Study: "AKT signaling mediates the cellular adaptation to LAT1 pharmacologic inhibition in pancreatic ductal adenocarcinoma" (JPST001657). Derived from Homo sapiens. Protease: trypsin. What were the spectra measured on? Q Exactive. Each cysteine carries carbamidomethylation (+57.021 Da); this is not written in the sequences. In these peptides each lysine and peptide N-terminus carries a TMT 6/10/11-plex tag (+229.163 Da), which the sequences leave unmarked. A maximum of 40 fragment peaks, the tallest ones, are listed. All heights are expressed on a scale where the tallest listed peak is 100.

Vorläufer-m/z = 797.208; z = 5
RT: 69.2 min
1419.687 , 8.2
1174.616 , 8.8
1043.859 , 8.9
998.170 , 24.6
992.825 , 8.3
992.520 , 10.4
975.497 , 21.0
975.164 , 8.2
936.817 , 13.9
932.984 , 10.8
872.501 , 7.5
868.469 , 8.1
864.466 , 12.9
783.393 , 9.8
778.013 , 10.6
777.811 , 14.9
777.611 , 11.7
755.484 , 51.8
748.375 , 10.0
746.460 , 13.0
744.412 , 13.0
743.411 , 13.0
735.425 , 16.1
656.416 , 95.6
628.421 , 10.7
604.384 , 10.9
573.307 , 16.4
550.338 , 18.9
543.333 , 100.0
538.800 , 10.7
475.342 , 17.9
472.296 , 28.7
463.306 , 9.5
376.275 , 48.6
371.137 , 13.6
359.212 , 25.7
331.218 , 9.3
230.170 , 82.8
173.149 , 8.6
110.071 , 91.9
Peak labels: y_1 +K (376.275) | y_2 +V (475.342) | y_3 +E (604.384) | y_4 +M (735.425) | y_5 +E (864.466) | y_6 +Q (992.520) | y_10^2 (868.469) | y_11^2 +E (932.984) | y_17^3 (936.817) | y_18^3 +D (975.164) | b_1 +E (359.212) | b_2 +I (472.296) | b_3 +A (543.333) | b_4 +I (656.416) | b_5 +V (755.484) | y_6-NH3 (975.497) | b_8-H3PO4^2 (538.800) | a_1 (331.218) | a_4 (628.421) | parent-H3PO4^5 (777.611) | internal EKEQ (744.412) | imm. H (110.071) | cleaved tag (230.170) | parent-H3PO4^5 iso1 (777.811) | parent-H3PO4^5 iso2 (778.013)
Ranked matches:
- EIAIVHS(ph)DAEKEQEEEEQKQEMEVK, secure, 99%
Calculated mass: 3981.0101 Da
Bond coverage: 15 of 24
Species: Homo sapiens
Measured neutral mass: 3981.004 Da
Stretches of unproven order: H6-S7, A9-E14, E16-K19